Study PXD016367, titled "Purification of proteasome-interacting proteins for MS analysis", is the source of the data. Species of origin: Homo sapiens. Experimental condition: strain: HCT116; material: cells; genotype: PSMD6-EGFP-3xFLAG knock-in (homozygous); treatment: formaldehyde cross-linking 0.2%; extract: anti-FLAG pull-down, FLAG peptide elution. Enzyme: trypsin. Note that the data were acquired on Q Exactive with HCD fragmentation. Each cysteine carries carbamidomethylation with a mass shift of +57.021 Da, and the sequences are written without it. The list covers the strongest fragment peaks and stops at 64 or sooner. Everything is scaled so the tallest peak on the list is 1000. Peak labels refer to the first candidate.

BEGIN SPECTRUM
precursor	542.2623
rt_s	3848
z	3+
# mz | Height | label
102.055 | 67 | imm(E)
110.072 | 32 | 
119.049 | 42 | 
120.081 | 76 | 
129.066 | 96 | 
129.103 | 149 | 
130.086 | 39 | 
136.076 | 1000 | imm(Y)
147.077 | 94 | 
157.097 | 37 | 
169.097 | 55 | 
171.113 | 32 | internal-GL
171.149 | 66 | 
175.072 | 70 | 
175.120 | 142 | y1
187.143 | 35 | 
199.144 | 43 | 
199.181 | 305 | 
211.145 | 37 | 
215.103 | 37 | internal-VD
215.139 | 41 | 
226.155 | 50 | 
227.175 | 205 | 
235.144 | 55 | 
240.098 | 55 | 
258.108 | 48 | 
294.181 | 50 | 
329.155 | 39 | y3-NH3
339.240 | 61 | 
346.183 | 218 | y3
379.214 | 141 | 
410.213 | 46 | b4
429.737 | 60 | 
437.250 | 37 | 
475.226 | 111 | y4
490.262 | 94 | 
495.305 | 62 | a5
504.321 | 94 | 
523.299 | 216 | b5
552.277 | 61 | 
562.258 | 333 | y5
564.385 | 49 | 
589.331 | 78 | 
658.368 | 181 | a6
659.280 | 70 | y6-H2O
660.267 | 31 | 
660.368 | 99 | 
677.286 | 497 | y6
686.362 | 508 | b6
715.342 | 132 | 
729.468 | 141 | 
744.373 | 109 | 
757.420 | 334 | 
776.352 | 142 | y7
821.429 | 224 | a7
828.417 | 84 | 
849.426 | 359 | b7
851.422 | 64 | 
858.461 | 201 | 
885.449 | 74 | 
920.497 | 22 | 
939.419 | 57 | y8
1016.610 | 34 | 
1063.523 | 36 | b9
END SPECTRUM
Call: (ac)-RGPGLYYVDSEGNR 0.75
Observed mass: 1623.765 Da